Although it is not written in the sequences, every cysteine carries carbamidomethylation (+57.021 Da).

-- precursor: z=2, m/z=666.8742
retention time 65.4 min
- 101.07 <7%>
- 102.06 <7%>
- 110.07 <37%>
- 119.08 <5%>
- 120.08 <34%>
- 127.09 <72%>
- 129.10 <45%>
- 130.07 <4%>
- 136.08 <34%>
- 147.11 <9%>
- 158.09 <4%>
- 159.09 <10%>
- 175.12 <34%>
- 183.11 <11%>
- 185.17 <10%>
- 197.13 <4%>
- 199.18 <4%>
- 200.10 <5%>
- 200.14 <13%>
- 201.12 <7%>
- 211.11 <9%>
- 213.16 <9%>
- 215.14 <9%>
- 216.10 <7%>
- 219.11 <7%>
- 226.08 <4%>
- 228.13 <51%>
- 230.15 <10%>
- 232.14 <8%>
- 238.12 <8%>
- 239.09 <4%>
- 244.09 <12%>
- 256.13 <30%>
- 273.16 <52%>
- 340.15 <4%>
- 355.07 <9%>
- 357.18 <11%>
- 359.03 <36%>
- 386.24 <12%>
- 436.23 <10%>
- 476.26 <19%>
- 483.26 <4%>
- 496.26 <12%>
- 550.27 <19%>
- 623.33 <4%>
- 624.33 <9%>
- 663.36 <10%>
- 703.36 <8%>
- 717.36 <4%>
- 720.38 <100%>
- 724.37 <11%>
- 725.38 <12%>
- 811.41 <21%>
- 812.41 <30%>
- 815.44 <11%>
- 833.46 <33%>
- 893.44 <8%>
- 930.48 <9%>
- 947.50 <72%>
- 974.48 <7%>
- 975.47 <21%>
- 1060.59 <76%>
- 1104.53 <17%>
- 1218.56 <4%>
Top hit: TK[Carbamyl]INIGINGFGR
P(correct): 85%
Alternatives: none of these (prob. 15%)
Formula: C58H97N19O17 | Calculated monoisotopic mass: 1331.7310 Da | Precursor error: +2.1 ppm | Cleavages seen: 9 of 11 | Protein: Glyceraldehyde-3-phosphate dehydrogenase (DPMN_123012, A0A9D4GTI0) | Location: 2-13 | Taxon: Dreissena polymorpha | Measured neutral mass: 1331.734 Da
Ions assigned:
- 101.07 <7%> ?
- 102.06 <7%> ?
- 110.07 <37%> ?
- 119.08 <5%> ?
- 120.08 <34%> Imm-F
- 127.09 <72%> ?
- 129.10 <45%> ?
- 130.07 <4%> ?
- 136.08 <34%> ?
- 147.11 <9%> ?
- 158.09 <4%> y1-NH3
- 159.09 <10%> ?
- 175.12 <34%> y1
- 183.11 <11%> ?
- 185.17 <10%> ?
- 197.13 <4%> ?
- 199.18 <4%> ?
- 200.10 <5%> ?
- 200.14 <13%> int(IN-CO)
- 201.12 <7%> ?
- 211.11 <9%> ?
- 213.16 <9%> ?
- 215.14 <9%> ?
- 216.10 <7%> ?
- 219.11 <7%> ?
- 226.08 <4%> ?
- 228.13 <51%> int(IN)
- 230.15 <10%> ?
- 232.14 <8%> y2
- 238.12 <8%> ?
- 239.09 <4%> ?
- 244.09 <12%> ?
- 256.13 <30%> b2-NH3
- 273.16 <52%> b2
- 340.15 <4%> ?
- 355.07 <9%> ?
- 357.18 <11%> ?
- 359.03 <36%> ?
- 386.24 <12%> b3
- 436.23 <10%> y4
- 476.26 <19%> ?
- 483.26 <4%> b4-NH3
- 496.26 <12%> ?
- 550.27 <19%> y5
- 623.33 <4%> ?
- 624.33 <9%> ?
- 663.36 <10%> y6
- 703.36 <8%> y7-NH3
- 717.36 <4%> ?
- 720.38 <100%> y7
- 724.37 <11%> ?
- 725.38 <12%> ?
- 811.41 <21%> ?
- 812.41 <30%> ?
- 815.44 <11%> ?
- 833.46 <33%> y8
- 893.44 <8%> ?
- 930.48 <9%> y9-NH3
- 947.50 <72%> y9
- 974.48 <7%> ?
- 975.47 <21%> ?
- 1060.59 <76%> y10
- 1104.53 <17%> ?
- 1218.56 <4%> ?

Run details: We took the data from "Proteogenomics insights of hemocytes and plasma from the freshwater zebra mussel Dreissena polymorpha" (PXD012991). The sample was taken from Dreissena polymorpha. The proteins were cleaved with trypsin. Measurements were performed with Q Exactive as the instrument.